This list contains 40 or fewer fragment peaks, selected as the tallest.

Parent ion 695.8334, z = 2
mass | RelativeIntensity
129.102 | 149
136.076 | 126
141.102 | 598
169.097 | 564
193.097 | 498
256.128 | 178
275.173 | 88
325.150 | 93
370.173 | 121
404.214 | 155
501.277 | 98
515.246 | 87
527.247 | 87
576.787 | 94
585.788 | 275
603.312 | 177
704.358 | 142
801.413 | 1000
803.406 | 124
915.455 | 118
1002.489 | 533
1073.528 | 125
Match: GYPASNPTAQEGAK
Chance of being right: 99%
Modifications: none | Formula: C59H91N17O22 | Precursor mass error: -0.2 ppm | Matched intensity: 94% | Protein match: Lactoylglutathione lyase (AFUA_6G07940, Q4WN17) | Protein positions: 208-221 | Neutral mass: 1389.652 Da | Residues whose order the peaks leave open: G1-Y2, A9-Q10, G12-K14
Labelled peaks: y3 (275.173), y4 (404.214), y6 (603.312), y7 (704.358), y8 (801.413), y9 (915.455), y10 (1002.489), y11 (1073.528), y12(2+) (585.788), y1-H2O (129.102), y5-NH3 (515.246), y12-H2O(2+) (576.787), a2 (193.097), internal PA-CO (141.102), internal PA (169.097), internal PAS (256.128), internal PASN (370.173), internal PTAQE (527.247), immonium Y (136.076)

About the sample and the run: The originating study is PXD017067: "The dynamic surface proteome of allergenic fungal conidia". The sample: material: resting conidia. Cleavage enzyme: trypsin. The spectra were recorded on Q Exactive.